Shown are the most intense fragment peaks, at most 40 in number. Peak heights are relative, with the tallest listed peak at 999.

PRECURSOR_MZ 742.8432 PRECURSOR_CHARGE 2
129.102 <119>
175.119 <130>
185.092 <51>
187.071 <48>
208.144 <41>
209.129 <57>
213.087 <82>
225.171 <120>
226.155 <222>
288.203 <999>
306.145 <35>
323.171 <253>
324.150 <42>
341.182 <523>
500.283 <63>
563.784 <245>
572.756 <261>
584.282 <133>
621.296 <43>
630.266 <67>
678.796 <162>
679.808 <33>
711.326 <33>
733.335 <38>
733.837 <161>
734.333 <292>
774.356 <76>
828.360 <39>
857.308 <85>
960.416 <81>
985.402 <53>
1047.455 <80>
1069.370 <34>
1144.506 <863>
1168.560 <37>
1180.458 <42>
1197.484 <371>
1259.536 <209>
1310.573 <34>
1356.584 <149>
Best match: KPDPSGEC[+57.0215]NPDLR (confidence 99%)
Mods: carbamidomethylation on C8 | Formula: C60H97N19O23S | Calculated mass: 1483.6725 Da | Mass error: -0.5 ppm | Intensity explained: 84% | Order not shown by the fragments: G6-E7, C8-N9, P10-D11
Ions assigned: 175.119 is y1, 288.203 is y2, 500.283 is y4, 774.356 is y6, 960.416 is y8, 1047.455 is y9, 1144.506 is y10, 572.756 is y10(2+), 1259.536 is y11, 630.266 is y11(2+), 1356.584 is y12, 678.796 is y12(2+), 226.155 is b2, 341.182 is b3, 711.326 is b7, 985.402 is b9, 1197.484 is b11, 1310.573 is b12, 208.144 is b2-18, 209.129 is b2-17, 323.171 is b3-18, 1180.458 is b11-17, 733.837 is prec-18(2+), 734.333 is prec-17(2+), 185.092 is int(PS), 187.071 is int(GE), 213.087 is int(PD)

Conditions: The material is from Homo sapiens. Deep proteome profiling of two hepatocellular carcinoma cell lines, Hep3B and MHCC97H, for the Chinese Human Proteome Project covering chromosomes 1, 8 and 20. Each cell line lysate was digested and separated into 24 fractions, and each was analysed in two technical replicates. For these spectra the fragmentation method was HCD.